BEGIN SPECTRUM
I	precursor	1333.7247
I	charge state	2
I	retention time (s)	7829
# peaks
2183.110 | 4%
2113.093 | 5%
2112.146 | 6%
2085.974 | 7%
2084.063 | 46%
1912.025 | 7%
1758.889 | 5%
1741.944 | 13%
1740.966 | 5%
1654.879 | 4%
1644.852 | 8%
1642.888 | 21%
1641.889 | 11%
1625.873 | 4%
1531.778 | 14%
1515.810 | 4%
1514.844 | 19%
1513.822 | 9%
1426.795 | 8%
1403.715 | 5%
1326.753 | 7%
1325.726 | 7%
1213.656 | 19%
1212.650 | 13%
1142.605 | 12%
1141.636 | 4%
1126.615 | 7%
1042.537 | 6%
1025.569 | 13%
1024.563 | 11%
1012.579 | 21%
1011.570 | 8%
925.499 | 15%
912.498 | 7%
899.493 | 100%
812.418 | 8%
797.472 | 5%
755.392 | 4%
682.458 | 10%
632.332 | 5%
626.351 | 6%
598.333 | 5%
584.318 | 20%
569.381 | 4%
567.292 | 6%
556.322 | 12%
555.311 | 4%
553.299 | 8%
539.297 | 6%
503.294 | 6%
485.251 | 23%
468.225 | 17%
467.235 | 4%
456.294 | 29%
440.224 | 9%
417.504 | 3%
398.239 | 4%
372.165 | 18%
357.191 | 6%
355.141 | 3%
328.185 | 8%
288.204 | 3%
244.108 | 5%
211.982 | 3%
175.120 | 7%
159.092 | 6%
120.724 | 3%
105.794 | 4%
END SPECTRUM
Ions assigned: 175.120 y1 +R; 288.204 y2 +I; 503.294 y4 +TN; 632.332 y5 +E; 899.493 y8 +PGL; 1012.579 y9 +I; 1141.636 y10 +E; 1212.650 y11 +A; 1325.726 y12 +L; 1426.795 y13 +T; 1513.822 y14 +S; 1642.888 y15 +Q(+0.98); 1741.944 y16 +V; 1912.025 y18 +GL; 2112.146 y20 +AE; 328.185 b3 +LDV; 555.311 b5 +VQ; 626.351 b6 +A; 755.392 b7 +E; 812.418 b8 +G; 925.499 b9 +L; 1024.563 b10 +V; 1654.879 b16; 398.239 int VVQA; 1025.569 b10 13C; 1213.656 y11 13C
ID: LDVVQAEGLVQ(+0.98)STLAEIPGLETNIR [low]; alternatively LDVVQAEGLVQSTLAEIPGLETNIR at M+1 [low]
A deamidated peptide is hard to tell from a heavier isotope of the unmodified one.

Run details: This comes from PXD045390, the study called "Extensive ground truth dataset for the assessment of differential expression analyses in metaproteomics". Cleavage enzyme: trypsin. How were the spectra acquired? On Orbitrap Exploris 480, using HCD.